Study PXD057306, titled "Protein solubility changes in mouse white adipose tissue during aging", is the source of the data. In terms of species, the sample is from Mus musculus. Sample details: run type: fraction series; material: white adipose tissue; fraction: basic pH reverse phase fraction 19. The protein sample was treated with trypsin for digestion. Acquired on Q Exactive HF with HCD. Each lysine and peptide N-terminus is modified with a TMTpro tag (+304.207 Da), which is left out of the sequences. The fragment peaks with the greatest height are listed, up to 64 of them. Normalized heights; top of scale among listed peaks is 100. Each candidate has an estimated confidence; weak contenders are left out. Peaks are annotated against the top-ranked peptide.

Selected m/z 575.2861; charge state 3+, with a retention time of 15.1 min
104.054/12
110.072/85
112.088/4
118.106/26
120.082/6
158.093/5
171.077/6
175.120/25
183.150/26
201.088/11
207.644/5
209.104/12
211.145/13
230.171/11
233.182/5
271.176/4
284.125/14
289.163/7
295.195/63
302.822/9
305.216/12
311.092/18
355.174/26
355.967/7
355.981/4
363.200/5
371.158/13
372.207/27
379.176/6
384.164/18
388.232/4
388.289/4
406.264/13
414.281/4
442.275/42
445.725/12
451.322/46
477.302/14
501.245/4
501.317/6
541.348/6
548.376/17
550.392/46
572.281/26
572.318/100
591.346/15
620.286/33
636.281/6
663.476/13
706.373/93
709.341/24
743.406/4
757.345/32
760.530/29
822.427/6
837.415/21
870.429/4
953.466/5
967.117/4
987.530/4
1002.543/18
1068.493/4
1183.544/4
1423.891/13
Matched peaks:
175.120,y1
289.163,y3
388.232,y4
572.318,y6
442.275,b1
541.348,b2
271.176,b2++
743.406,b4
372.207,b4++
445.725,b5++
158.093,y1-NH3
363.200,b4-H2O++
709.341,b10-H2O++
414.281,a1
104.054,imm(M)
110.072,imm(H)
112.088,imm(R-NH3)
120.082,imm(F)
305.216,cleaved tag
Peptide: HVSDM(ox)FDPSVGGR
Posterior probability: 0.85
Other candidates: TANDM(ox)IHAENMR via the M+1 peak - 0.05
Elemental formula: C67[13C]7H115N19[15N]2O24S
Monoisotopic mass: 1722.8320 Da
Error: +2.6 ppm
Intensity explained: 33%
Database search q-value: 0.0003
Organism: Mus musculus
Observed mass: 1722.836 Da
Order not shown by the fragments: S3-D4, F6-D7, P8-S9